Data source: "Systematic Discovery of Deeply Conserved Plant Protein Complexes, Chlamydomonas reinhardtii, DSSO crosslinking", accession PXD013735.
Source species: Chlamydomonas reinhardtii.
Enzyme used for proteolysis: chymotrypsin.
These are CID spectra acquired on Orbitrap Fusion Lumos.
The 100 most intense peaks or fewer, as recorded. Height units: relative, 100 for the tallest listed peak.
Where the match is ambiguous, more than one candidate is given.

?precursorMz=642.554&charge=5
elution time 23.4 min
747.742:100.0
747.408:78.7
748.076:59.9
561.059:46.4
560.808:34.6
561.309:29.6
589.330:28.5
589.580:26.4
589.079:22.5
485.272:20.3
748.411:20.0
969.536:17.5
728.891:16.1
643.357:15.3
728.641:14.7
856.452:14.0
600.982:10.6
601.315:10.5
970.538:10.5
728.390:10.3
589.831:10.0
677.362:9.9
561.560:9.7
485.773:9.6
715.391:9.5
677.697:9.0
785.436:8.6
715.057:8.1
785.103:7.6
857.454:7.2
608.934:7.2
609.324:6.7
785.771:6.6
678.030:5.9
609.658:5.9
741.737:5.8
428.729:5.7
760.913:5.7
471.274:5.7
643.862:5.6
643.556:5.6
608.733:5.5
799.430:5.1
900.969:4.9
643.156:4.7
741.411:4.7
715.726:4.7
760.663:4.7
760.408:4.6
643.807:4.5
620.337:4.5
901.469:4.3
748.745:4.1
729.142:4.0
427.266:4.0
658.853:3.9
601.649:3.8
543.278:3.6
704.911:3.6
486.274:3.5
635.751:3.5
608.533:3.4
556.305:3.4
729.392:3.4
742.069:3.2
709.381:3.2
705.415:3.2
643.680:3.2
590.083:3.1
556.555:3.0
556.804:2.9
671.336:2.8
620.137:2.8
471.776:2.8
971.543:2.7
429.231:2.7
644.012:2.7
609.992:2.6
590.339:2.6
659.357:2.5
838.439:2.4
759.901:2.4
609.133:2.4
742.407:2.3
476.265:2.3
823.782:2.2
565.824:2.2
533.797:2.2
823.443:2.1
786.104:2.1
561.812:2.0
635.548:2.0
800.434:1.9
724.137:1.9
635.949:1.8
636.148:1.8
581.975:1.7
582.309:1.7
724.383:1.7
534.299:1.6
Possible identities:
  GLKGAKDADLPITKGPQTTGENGKGGSVRSRL | fairly high, 90%
Modified residues: none | Theoretical neutral mass: 3207.7324 Da | Matched intensity: 56% | Bond coverage: 13 of 31 | Protein: Photosystem I reaction center subunit VI, chloroplastic (PSAH, P13352) | Position in protein: 99-130 | Taxon: Chlamydomonas reinhardtii | Neutral mass: 3207.734 Da
Matched peaks: 427.266 [b5]; 428.729 [b9++]; 429.231 [b9++ M+1]; 476.265 [b10-H2O++]; 485.272 [b10++]; 485.773 [b10++ M+1]; 486.274 [b10++ M+2]; 533.797 [b11++]; 534.299 [b11++ M+1]; 565.824 [y11++]; 581.975 [y17+++]; 582.309 [y17+++ M+1]; 600.982 [y18+++]; 601.315 [y18+++ M+1]; 601.649 [y18+++ M+2]; 608.533 [y30^5]; 608.733 [y30^5 M+1]; 608.934 [y30^5 M+2]; 609.133 [y30^5 M+3]; 658.853 [y13++]; 659.357 [y13++ M+1]; 677.362 [y20+++]; 677.697 [y20+++ M+1]; 678.030 [y20+++ M+2]; 704.911 [b14++]; 705.415 [b14++ M+1]; 709.381 [y14++]; 715.057 [y21+++]; 715.391 [y21+++ M+1]; 715.726 [y21+++ M+2]; 747.408 [y22+++]; 747.742 [y22+++ M+1]; 748.076 [y22+++ M+2]; 748.411 [y22+++ M+3]; 759.901 [y15++]; 785.103 [y23+++]; 785.436 [y23+++ M+1]; 785.771 [y23+++ M+2]; 786.104 [y23+++ M+3]; 823.443 [y24+++]; 823.782 [y24+++ M+1]; 838.439 [b9-H2O]; 856.452 [b9]; 857.454 [b9 M+1]; 900.969 [y18++]; 901.469 [y18++ M+1]; 969.536 [b10]; 970.538 [b10 M+1]; 971.543 [b10 M+2]